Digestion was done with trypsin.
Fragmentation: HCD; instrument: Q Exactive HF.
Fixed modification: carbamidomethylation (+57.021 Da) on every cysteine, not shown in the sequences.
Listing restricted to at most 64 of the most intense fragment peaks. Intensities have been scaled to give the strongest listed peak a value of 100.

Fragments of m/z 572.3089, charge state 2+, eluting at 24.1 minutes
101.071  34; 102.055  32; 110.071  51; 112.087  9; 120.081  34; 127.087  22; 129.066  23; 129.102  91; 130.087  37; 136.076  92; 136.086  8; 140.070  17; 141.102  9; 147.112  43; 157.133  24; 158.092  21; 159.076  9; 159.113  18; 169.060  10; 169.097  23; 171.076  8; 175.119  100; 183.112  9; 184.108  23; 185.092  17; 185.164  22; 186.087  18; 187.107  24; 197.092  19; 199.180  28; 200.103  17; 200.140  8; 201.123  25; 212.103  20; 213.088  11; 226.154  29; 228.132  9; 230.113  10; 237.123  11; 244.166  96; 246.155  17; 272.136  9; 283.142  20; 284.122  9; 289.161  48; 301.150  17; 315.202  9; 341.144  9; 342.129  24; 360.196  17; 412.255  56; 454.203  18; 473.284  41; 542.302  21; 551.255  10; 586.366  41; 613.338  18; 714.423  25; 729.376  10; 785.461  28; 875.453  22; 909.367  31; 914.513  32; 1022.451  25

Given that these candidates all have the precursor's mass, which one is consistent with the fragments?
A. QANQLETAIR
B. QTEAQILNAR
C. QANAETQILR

Answer: B
Compare the matched b and y ions: 2 for A, 9 for B and 2 for C.

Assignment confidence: 99%
Fragment matches: 101.071 [a1] | 102.055 [Imm-E] | 112.087 [Imm-R-NH3] | 158.092 [y1-NH3] | 175.119 [y1] | 212.103 [b2-H2O] | 213.088 [b2-NH3] | 230.113 [b2] | 246.155 [y2] | 341.144 [b3-H2O] | 342.129 [b3-NH3] | 360.196 [y3] | 412.255 [int(ILNA)] | 473.284 [y4] | 586.366 [y5] | 714.423 [y6] | 785.461 [y7] | 914.513 [y8]